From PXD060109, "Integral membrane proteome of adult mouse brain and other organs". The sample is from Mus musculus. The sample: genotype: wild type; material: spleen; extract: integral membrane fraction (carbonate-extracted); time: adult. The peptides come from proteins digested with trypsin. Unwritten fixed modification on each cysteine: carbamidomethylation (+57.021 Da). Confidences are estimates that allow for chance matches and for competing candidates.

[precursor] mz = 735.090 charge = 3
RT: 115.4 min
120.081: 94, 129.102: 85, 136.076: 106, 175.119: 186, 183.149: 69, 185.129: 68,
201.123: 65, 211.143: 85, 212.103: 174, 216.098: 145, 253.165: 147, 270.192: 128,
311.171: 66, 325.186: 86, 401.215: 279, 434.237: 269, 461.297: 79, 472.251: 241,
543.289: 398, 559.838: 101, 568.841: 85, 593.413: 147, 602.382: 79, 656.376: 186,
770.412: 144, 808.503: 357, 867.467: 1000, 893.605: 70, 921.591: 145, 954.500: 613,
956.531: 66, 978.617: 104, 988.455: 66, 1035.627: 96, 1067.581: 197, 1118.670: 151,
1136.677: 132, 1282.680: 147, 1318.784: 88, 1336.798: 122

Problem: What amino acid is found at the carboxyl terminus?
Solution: The residue is arginine (R).

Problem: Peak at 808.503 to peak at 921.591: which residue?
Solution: Here the gap is 113.088, a match for leucine or isoleucine (L/I) with its residue mass of 113.084.

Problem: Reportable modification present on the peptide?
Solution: No modifications to list.

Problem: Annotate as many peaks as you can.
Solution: 175.119 = y1; 401.215 = y3; 472.251 = y4; 543.289 = y5; 656.376 = y6; 770.412 = y7; 867.467 = y8; 434.237 = y8^2; 954.500 = y9; 1067.581 = y10; 1282.680 = y13; 270.192 = b2; 593.413 = b5; 808.503 = b7; 921.591 = b8; 461.297 = b8^2; 978.617 = b9; 1035.627 = b10; 1136.677 = b11; 568.841 = b11^2; 1336.798 = b13; 253.165 = b2-NH3; 1118.670 = b11-H2O; 559.838 = b11-H2O^2; 1318.784 = b13-H2O; 183.149 = internal PL-CO; 185.129 = internal LA; 201.123 = internal LS; 211.143 = internal PL; 212.103 = internal PN; 216.098 = internal SQ; 325.186 = internal PNL

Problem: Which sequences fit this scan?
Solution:
1. LRPLLSQLGGTLSPNLAAPER, 99%

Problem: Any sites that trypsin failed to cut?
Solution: Missed cleavages: none.

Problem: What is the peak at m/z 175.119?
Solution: At m/z 175.119: y1, corresponding to the last residue (R), charge 1+.